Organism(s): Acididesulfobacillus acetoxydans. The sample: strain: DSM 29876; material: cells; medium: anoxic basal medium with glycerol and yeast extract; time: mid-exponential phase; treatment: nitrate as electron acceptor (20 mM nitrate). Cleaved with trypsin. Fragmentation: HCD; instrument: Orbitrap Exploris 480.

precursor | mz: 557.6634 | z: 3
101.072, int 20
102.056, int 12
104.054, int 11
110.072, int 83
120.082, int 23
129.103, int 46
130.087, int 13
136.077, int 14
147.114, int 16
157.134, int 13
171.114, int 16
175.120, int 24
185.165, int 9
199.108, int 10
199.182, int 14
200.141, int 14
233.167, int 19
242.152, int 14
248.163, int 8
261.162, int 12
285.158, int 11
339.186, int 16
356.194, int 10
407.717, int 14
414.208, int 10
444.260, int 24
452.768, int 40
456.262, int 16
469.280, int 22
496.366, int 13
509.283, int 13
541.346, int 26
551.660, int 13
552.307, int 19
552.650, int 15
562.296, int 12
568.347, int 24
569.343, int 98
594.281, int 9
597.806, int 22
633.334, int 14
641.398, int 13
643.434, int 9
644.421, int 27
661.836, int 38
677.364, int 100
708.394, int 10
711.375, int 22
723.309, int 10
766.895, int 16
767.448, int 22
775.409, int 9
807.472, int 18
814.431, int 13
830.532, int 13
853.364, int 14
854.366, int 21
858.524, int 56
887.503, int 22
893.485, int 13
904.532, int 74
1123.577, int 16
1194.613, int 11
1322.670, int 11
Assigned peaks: y1 +K = 147.114, y5 = 644.421, y6 +Y = 807.472, y7 +P = 904.532, y7++ = 452.768, b4 = 456.262, b5 +I = 569.343, b7 +PT = 767.448, y1-H2O = 129.103, y1-NH3 = 130.087, y3-NH3++ = 200.141, y7-NH3 = 887.503, y7-NH3++ = 444.260, b5-NH3 = 552.307, a5 = 541.346, precursor-H2O+++ = 551.660, imm E = 102.056, imm Y = 136.077
Top candidate: RIEGIPTPYLDRLK, probability 0.90
Modifications: none; Chemical formula: C76H127N21O21; Precursor mass error: +10.1 ppm; Matched intensity: 37%; Residues the ladder does not order: R1-G4, P6-T7, L10-L13
Further peaks fit a co-eluting peptide: LAGGVAVIQVGAATETEMKEKK (4+), giving b3 = 242.152, b6 = 469.280, b7 = 568.347, y7 = 893.485, y9 = 1123.577, y10 = 1194.613, y12 = 1322.670